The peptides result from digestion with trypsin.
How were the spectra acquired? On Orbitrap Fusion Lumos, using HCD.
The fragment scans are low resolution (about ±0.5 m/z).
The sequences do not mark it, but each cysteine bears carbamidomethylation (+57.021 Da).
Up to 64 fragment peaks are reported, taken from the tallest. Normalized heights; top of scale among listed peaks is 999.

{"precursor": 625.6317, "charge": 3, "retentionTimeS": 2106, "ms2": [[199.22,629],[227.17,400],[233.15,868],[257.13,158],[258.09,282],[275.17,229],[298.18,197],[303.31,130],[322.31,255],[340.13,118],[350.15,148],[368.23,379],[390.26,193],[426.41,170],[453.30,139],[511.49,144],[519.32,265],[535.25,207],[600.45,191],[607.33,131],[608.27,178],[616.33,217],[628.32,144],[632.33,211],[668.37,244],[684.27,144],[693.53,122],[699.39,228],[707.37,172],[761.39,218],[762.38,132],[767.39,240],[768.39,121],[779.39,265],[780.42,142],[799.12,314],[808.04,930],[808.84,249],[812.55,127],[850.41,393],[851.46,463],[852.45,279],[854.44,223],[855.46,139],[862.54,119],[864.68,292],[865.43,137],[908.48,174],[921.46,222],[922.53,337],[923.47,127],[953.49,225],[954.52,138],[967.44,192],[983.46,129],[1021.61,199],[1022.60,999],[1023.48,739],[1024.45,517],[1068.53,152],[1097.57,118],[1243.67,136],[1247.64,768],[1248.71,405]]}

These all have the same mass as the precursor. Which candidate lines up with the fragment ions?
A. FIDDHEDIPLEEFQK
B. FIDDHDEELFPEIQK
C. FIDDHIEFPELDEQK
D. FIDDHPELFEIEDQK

The answer is D, FIDDHPELFEIEDQK. Compare the matched b and y ions: 5 for A, 6 for B, 9 for C and 15 for D.

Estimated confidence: 0.99
Identified fragments: 275.17 (y2 +QK), 390.26 (y3 +D), 519.32 (y4 +E), 632.33 (y5 +I), 761.39 (y6 +E), 908.48 (y7 +F), 1021.61 (y8 +L), 511.49 (y8^2), 1247.64 (y10 +PE), 808.04 (y13^2 +DDH), 864.68 (y14^2 +I), 628.32 (b5), 854.44 (b7 +PE), 967.44 (b8 +L), 1243.67 (b10 +FE), 257.13 (y2-H2O), 258.09 (y2-NH3), 707.37 (b6-H2O), 233.15 (a2), 762.38 (y6 iso1), 855.46 (b7 iso1), 1248.71 (y10 iso1)